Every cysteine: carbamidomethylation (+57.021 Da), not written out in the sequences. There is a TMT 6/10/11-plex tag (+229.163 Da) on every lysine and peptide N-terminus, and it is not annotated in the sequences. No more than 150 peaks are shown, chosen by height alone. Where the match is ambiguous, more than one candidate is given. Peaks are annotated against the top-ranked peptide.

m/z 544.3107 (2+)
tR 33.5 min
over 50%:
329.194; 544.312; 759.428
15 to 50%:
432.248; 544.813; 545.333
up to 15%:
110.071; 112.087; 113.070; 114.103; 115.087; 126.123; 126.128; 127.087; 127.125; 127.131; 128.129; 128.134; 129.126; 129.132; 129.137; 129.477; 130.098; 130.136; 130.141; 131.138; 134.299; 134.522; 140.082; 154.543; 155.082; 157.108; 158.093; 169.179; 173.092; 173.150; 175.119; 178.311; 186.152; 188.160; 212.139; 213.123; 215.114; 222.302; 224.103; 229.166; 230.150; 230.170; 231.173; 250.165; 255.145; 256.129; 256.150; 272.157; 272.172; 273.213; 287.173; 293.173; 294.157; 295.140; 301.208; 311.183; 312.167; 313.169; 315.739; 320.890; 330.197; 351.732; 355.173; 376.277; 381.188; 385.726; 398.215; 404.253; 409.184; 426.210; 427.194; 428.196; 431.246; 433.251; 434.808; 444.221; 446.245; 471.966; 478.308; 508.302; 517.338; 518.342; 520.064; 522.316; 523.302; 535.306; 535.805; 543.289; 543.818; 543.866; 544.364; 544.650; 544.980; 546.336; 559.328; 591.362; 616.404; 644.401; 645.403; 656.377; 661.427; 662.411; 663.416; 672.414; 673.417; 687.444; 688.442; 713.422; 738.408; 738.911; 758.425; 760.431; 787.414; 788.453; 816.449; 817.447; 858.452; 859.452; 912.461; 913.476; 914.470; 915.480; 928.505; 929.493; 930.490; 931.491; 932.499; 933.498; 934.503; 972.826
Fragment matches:
175.119  y1 +R
272.172  y2 +P
329.194  y3 +G
444.221  y4 +N(+0.98)
656.377  y6 +IV
787.414  y7 +M
301.208  b1 +A
432.248  b2 +M
644.401  b4 +IV
759.428  b5 +N(+0.98)
816.449  b6 +G
157.108  y1-H2O
158.093  y1-NH3
255.145  y2-NH3
311.183  y3-H2O
312.167  y3-NH3
426.210  y4-H2O
427.194  y4-NH3
273.213  a1
404.253  a2
517.338  a3
616.404  a4
788.453  a6
535.306  precursor-H2O++
544.312  precursor++
127.087  int GP-CO
155.082  int GP
112.087  immonium R-NH3
230.170  cleaved tag
126.123  reporter
126.128  reporter
127.125  reporter
127.131  reporter
128.129  reporter
128.134  reporter
129.126  reporter
129.132  reporter
129.137  reporter
130.136  reporter
130.141  reporter
131.138  reporter
231.173  cleaved tag isotope
256.150  y2-NH3 isotope
313.169  y3-NH3 isotope
330.197  y3 isotope
428.196  y4-NH3 isotope
433.251  b2 isotope
518.342  a3 isotope
535.805  precursor-H2O++ isotope
544.813  precursor++ isotope
645.403  b4 isotope
760.431  b5 isotope
817.447  b6 isotope
Suggested sequence: AMIVN(+0.98)GPR 0.99
Modified residues: deamidation on N5
Chemical formula: C44[13C]4H83N12[15N]O13S
Matched intensity: 77%
Cleavages seen: 6 of 7
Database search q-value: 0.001
Observed mass: 1086.607 Da
Residues whose order the peaks leave open: I3-V4

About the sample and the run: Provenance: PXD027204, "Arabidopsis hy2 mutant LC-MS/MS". Sample source (organism): Arabidopsis thaliana. The study asks how the phytochromobilin synthase gene HY2 takes part in the salt stress response of Arabidopsis. Seedlings of wild type (Col-4) and the hy2 mutant were treated with 200 mM NaCl or water (mock) for 5 h. Proteins were compared by TMT6-labelled quantitative proteomics with peptide pre-fractionation. Sample conditions: strain: Col-4; material: seedlings; genotype: wild type; medium: half-strength Murashige and Skoog, 1% sucrose, agar; fraction: 5. The protein sample was treated with trypsin for digestion. Mass spectrometer: Orbitrap Fusion Lumos. Fragmentation method: HCD.